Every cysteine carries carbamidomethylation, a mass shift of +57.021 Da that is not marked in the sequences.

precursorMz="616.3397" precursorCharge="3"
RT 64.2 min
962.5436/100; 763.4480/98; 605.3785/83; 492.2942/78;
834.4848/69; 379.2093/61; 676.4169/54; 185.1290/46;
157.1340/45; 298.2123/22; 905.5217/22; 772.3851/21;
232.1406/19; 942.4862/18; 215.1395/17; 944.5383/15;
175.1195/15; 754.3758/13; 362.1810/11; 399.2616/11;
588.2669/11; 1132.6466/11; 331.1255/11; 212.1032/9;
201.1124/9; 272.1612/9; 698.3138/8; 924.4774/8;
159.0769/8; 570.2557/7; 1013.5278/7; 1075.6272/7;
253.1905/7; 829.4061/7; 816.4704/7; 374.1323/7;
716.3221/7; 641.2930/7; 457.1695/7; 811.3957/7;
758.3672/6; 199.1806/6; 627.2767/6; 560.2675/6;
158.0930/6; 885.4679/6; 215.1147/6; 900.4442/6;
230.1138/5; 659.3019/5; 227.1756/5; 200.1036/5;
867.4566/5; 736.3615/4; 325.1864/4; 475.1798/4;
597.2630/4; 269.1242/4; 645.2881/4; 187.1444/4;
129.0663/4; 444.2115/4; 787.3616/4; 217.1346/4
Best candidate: ALITGGDSGIGAASALLFGR
Confidence: confident, 99%
Theoretical neutral mass: 1845.9949 Da
Precursor error: +1.3 ppm
Matched intensity: 86%
Bond coverage: 15 of 19
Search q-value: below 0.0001
Order not shown by the fragments: A1-L2, G5-S8
Fragment matches: 129.0663: GA internal, 157.1340: a2, 158.0930: y1-NH3, 159.0769: TG internal, 175.1195: y1, 185.1290: b2, 187.1444: IT-CO internal, 199.1806: LI-CO internal, 200.1036: GAA internal, 212.1032: AAS-H2O internal, 215.1147: y2-NH3, 215.1395: IT internal, 227.1756: LI internal, 230.1138: AAS internal, 232.1406: y2, 272.1612: ITG internal, 298.2123: b3, 331.1255: TGGD internal, 362.1810: y3-NH3, 379.2093: y3, 399.2616: b4, 492.2942: y4, 605.3785: y5, 676.4169: y6, 754.3758: b9-H2O, 763.4480: y7, 772.3851: b9, 816.4704: y8-H2O, 834.4848: y8, 867.4566: b10-H2O, 885.4679: b10, 905.5217: y9, 924.4774: b11-H2O, 942.4862: b11, 944.5383: y10-H2O, 962.5436: y10, 1013.5278: b12, 1075.6272: y11, 1132.6466: y12

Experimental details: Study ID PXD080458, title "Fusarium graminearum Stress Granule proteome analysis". The sample derives from Fusarium graminearum. Sample details: extract: stress granule-enriched fraction. Peptides were produced with trypsin as the protease. The experiment used Q Exactive as its mass spectrometer.